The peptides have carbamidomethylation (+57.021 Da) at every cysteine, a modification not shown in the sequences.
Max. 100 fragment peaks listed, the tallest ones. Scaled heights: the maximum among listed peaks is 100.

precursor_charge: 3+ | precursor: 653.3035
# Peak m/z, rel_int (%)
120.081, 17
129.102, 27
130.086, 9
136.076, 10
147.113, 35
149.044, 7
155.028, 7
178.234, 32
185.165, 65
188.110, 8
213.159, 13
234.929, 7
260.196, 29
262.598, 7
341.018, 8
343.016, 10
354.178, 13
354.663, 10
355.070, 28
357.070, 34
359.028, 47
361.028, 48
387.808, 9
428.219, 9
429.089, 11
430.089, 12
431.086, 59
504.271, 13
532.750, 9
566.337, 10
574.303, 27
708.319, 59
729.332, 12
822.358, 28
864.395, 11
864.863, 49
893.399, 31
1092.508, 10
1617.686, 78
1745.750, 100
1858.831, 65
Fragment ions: 120.081 is imm(F); 129.102 is y1-H2O; 130.086 is y1-NH3; 136.076 is imm(Y); 147.113 is y1; 185.165 is a2; 213.159 is b2; 260.196 is y2; 504.271 is y4; 729.332 is y11(2+); 864.863 is y13-NH3(2+); 893.399 is y7-H2O; 1617.686 is y12; 1745.750 is y13; 1858.831 is y14
Best hit: VLQCQFDREYDDELK (very high)
Modifications: only the fixed ones | Mass error: -0.0 ppm | Matched intensity: 51% | Backbone bonds with an ion: 7 of 14 | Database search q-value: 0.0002 | Taxon: Trichoplusia ni | Observed mass: 1956.889 Da | Order not shown by the fragments: Q5-D11, D12-E13

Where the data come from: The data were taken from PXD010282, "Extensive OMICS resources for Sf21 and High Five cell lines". Species in the dataset: Spodoptera frugiperda and Trichoplusia ni. Proteins were cut into peptides with trypsin. Note that fragments of known charge are reported as if singly charged.